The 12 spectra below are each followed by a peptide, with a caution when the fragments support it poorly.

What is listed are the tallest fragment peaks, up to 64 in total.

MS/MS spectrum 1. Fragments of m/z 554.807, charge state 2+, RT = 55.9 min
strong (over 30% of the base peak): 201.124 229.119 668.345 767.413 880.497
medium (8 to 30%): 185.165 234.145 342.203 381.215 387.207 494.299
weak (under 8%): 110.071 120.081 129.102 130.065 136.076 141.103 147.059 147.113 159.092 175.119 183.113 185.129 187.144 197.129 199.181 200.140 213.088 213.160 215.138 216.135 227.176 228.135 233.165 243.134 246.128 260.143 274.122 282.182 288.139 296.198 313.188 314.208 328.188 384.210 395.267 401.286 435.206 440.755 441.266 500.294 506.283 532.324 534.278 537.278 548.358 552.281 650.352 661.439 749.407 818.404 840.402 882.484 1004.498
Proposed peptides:
1) DLIVC[+71.0371]LFSK (prob. 0.90)
Explained peaks:
immonium F	120.081
y1-H2O+	129.102
y1+	147.113
IV-CO internal	185.165
LI-CO internal	199.181
a2+	201.124
IV internal	213.160
y2-H2O+	216.135
LI internal	227.176
b2+	229.119
y2+	234.145
VC[+71.0371]-CO internal	246.128
C[+71.0371]L-CO internal	260.143
VC[+71.0371] internal	274.122
C[+71.0371]L internal	288.139
a3+	314.208
b3+	342.203
y3+	381.215
y6++	384.210
IVC[+71.0371] internal	387.207
C[+71.0371]LF internal	435.206
y7++	440.755
y4+	494.299
LIVC[+71.0371] internal	500.294
VC[+71.0371]LF internal	534.278
y5+	668.345
y6-H2O+	749.407
y6+	767.413
y7+	880.497

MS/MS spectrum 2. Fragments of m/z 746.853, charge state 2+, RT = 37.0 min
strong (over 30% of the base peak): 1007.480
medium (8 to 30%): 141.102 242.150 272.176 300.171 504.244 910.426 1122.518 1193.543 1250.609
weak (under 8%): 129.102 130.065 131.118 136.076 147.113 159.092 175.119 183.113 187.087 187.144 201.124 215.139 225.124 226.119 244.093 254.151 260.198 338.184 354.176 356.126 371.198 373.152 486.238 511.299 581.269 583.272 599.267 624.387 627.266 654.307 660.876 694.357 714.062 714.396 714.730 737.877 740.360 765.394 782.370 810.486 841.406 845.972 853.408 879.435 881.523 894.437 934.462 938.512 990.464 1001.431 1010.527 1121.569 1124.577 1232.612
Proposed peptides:
1) LWADPGAQAC[+71.0371]FSR (prob. 0.70)
Explained peaks:
immonium W	159.092
y1+	175.119
PGA internal	226.119
a2+	272.176
b2+	300.171
WAD internal	373.152
b4+	486.238
y9++	504.244
y4+	583.272
PGAQAC[+71.0371] internal	599.267
y5+	654.307
y6+	782.370
y7+	853.408
b9+	910.426
y9-NH3+	990.464
y9+	1007.480
y10+	1122.518
y11+	1193.543

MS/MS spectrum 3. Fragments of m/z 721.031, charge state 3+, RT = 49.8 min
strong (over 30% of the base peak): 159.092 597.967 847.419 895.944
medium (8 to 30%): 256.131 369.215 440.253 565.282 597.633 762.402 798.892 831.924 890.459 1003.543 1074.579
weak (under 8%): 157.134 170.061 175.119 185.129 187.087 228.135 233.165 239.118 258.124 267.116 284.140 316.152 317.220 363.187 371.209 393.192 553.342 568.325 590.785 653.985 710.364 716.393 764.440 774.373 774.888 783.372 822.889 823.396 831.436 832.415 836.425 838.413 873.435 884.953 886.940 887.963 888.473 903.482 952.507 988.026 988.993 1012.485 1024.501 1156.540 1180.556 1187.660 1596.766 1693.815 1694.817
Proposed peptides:
1) IAWPPPTELGSSGSALEEGIK with a sodium ion in place of a proton (+21.982 Da) (unlocalised) (prob. 0.90)
Explained peaks:
a2+	157.134
immonium W	159.092
b2+	185.129
AW internal	258.124
WP internal	284.140
y3+	317.220
b3+	371.209
y18+++	597.633
y18+++ isotope	597.967
y6+	710.364
y16++	798.892
y17-H2O++	838.413
y17++	847.419
y18-H2O++	886.940
y18++	895.944
y19++	988.993
y10+	1012.485
y20++	1024.501
y12+	1156.540
y16+	1596.766

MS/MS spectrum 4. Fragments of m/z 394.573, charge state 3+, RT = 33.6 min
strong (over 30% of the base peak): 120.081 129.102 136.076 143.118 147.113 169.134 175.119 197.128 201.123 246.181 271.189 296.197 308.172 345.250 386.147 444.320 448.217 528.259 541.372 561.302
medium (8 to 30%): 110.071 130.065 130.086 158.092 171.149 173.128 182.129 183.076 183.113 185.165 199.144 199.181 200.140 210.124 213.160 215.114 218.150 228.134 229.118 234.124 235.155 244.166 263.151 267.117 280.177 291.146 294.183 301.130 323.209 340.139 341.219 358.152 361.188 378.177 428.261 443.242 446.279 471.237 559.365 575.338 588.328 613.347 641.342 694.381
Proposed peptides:
1) LH[+57.0215]YGLPVVVK (prob. 0.45)
2) [+57.0215]-LHYGLPVVVK (prob. 0.25)
Explained peaks (first sequence):
immonium H	110.071
y1-H2O+	129.102
y1-NH3+	130.086
immonium Y	136.076
y1+	147.113
y3++	173.128
y2+	246.181
y5++	271.189
a2+	280.177
PVV internal	296.197
b2+	308.172
y3+	345.250
a3+	443.242
y4+	444.320
b3+	471.237
b4+	528.259
y5+	541.372
a5+	613.347
b5+	641.342

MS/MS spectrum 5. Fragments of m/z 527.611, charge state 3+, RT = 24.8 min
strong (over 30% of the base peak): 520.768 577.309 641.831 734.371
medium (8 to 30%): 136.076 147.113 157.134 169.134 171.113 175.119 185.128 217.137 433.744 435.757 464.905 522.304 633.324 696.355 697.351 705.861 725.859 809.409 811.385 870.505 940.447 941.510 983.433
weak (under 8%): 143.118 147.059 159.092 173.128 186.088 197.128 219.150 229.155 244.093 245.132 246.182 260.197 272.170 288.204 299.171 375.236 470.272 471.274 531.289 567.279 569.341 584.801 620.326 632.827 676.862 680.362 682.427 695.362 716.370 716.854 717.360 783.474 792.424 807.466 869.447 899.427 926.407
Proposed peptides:
1) LGQELC[+71.0371]GMLHRPR (prob. 0.75)
Explained peaks:
a2+	143.118
b2+	171.113
y1+	175.119
GQ internal	186.088
ML-CO internal	217.137
ML internal	245.132
y2+	272.170
b3+	299.171
y7++	433.744
y8++	520.768
y9++	577.309
y10-H2O++	632.827
y10-H2O++ isotope	633.324
y10++	641.831
y11-NH3++	697.351
y11++	705.861
y12-NH3++	725.859
y12++	734.371
y6-NH3+	792.424

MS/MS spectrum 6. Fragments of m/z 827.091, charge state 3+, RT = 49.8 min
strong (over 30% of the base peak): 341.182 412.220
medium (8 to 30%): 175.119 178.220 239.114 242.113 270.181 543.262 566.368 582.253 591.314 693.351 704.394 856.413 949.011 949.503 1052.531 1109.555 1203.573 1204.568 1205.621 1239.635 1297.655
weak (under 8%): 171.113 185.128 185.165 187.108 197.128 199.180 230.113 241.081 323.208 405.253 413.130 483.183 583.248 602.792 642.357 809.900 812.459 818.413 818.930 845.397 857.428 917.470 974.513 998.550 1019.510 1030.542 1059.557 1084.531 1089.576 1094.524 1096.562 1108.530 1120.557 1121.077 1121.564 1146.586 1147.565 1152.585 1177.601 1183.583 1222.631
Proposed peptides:
1) THEDVPGPVGHLSFSEILDTSLK via the M+1 peak (prob. 0.60)
Explained peaks:
b2+	239.114
b4+	483.183
b5+	582.253
b16++	845.397
y18++	949.011
y19++	998.550
b11-H2O+	1108.530
y11-NH3+	1222.631
precursor++	1239.635

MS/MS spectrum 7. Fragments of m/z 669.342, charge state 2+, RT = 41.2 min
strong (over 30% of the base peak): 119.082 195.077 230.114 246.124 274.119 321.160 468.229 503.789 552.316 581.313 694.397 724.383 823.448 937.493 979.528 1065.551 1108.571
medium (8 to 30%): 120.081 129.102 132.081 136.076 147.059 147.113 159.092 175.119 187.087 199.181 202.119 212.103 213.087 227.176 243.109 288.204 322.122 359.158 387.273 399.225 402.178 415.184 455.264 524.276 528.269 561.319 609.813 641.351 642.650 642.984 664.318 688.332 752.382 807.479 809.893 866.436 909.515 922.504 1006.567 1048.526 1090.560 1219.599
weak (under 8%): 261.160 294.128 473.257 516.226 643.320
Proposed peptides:
1) TQEGDILLFC[+71.0371]K (prob. 0.90)
Explained peaks:
immonium F	120.081
y1-H2O+	129.102
y1+	147.113
a2+	202.119
b2-H2O+	212.103
b2-NH3+	213.087
b2+	230.114
y2+	321.160
b3+	359.158
GDIL internal	399.225
EGDI internal	415.184
y3+	468.229
y4+	581.313
y10-H2O++	609.813
y5+	694.397
y6+	807.479
y7+	922.504
y8+	979.528
y9-H2O+	1090.560
y9+	1108.571
y10-NH3+	1219.599

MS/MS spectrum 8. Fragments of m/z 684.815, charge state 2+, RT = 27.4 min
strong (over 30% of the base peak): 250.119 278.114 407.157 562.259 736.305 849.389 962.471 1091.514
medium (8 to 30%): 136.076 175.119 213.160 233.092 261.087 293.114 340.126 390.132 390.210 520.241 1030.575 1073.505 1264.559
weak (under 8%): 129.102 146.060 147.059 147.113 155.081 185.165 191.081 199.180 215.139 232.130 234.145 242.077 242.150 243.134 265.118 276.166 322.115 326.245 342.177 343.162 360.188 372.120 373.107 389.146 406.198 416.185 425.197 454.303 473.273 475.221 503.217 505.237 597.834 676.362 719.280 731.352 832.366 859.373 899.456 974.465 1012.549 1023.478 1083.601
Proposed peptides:
1) NYELLC[+71.0371]GDNTR (prob. 0.90)
Explained peaks:
immonium Y	136.076
y1+	175.119
EL-CO internal	215.139
EL internal	243.134
a2+	250.119
b2-NH3+	261.087
YE-CO internal	265.118
y2+	276.166
b2+	278.114
YE internal	293.114
b3-H2O+	389.146
b3-NH3+	390.132
y3+	390.210
YEL internal	406.198
b3+	407.157
y7++	425.197
b4-NH3+	503.217
y4+	505.237
b4+	520.241
y5+	562.259
y6-NH3+	719.280
y6+	736.305
y7-NH3+	832.366
y7+	849.389
y8+	962.471
y9-H2O+	1073.505
y9+	1091.514

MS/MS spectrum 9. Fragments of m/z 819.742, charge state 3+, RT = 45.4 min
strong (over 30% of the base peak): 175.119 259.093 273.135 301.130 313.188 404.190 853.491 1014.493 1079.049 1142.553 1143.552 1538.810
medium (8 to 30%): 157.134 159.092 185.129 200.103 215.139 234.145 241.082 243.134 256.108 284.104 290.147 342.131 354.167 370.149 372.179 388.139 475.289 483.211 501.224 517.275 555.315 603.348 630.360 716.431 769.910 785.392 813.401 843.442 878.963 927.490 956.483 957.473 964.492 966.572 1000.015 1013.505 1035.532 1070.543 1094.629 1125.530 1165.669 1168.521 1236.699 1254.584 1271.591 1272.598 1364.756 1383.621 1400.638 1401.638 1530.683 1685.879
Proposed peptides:
1) NWSAAGNAFC[+71.0371]QAAQLHLQLQSK (prob. 0.90)
Explained peaks:
immonium W	159.092
QA internal	200.103
y2+	234.145
a2+	273.135
b2-NH3+	284.104
b2+	301.130
AQL internal	313.188
b3-H2O+	370.149
y4+	475.289
y5+	603.348
y6+	716.431
y13++	769.910
y14++	843.442
y7+	853.491
y15++	878.963
y17++	964.492
y8+	966.572
y18++	1000.015
y19++	1035.532
y20-NH3++	1070.543
y20++	1079.049
y9+	1094.629
y10+	1165.669
y11+	1236.699
y12+	1364.756
y13+	1538.810
y14+	1685.879

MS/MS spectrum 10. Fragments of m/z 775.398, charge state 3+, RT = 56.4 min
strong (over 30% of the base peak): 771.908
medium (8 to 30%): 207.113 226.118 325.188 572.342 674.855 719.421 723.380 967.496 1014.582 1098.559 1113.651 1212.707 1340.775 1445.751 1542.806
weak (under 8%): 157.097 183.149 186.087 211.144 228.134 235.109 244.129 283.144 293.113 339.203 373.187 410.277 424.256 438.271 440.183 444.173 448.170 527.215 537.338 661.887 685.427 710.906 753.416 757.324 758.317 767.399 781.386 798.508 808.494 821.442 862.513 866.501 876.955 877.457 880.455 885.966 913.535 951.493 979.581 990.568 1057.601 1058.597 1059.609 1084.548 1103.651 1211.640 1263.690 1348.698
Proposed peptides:
1) GVSFYEVPPHLFAVAD[+57.0215]TVYR (prob. 0.70)
Explained peaks:
b2+	157.097
SF-CO internal	207.113
b3-H2O+	226.118
SF internal	235.109
b3+	244.129
YE internal	293.113
b4-H2O+	373.187
FYE internal	440.183
SFYE internal	527.215
y11++	674.855
y12++	723.380
y13++	771.908
y6+	781.386
y14++	821.442
y15-H2O++	876.955
y15-NH3++	877.457
y7+	880.455
y15++	885.966
y8+	951.493
y16++	967.496
y18++	1084.548
y9+	1098.559
y10+	1211.640
y11+	1348.698
y12+	1445.751
y13+	1542.806

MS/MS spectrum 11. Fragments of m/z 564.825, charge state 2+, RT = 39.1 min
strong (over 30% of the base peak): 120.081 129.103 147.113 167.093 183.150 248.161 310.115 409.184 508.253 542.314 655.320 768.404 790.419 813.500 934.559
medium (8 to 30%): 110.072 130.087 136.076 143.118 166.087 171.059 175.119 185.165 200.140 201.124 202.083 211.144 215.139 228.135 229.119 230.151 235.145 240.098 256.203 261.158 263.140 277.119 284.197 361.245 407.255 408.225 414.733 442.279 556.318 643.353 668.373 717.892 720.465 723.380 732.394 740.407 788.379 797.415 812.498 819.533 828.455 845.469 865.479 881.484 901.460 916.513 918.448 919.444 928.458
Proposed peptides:
1) [+57.0215]-HDVVFLITK (prob. 0.55)
2) H[+57.0215]DVVFLITK (prob. 0.35)
Explained peaks (first sequence):
immonium H	110.072
immonium F	120.081
y1-H2O+	129.103
y1-NH3+	130.087
y1+	147.113
a1+	167.093
IT internal	215.139
y2-H2O+	230.151
y2+	248.161
FL internal	261.158
b2+	310.115
y3+	361.245
b3+	409.184
b4+	508.253
b5+	655.320
y6+	720.465
a6+	740.407
b6+	768.404
y7+	819.533
b7+	881.484
y8+	934.559

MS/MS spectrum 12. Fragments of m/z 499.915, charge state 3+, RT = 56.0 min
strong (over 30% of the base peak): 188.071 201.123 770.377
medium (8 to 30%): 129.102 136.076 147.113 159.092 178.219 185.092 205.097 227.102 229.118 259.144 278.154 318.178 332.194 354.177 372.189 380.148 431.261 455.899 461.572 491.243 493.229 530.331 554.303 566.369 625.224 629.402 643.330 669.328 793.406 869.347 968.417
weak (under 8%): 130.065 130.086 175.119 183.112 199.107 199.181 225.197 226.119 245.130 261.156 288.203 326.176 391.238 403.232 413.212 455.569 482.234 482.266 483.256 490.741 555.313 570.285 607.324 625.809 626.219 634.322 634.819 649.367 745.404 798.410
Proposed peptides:
1) DPENFPFVVLGNK and a sodium ion in place of a proton (+21.982 Da), position not fixed by the fragments (prob. 0.90)
Explained peaks:
y1-H2O+	129.102
y1-NH3+	130.086
y1+	147.113
a2+	185.092
y2+	261.156
y3+	318.178
y4+	431.261
y5+	530.331
b5+	625.224
y6+	629.402
y11-H2O++	634.322
y11-NH3++	634.819
y11++	643.330
b7+	869.347
b8+	968.417

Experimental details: In terms of species, the sample is from Homo sapiens. Sample conditions: strain: HEK-293T; material: cells; genotype: Flag empty vector; treatment: anti-Flag immunoprecipitation; time: 48 h after transfection; extract: Flag M2-agarose pull-down, SDS-PAGE. Protein cleavage by trypsin. MS/MS on Orbitrap Fusion Lumos, fragmentation by HCD.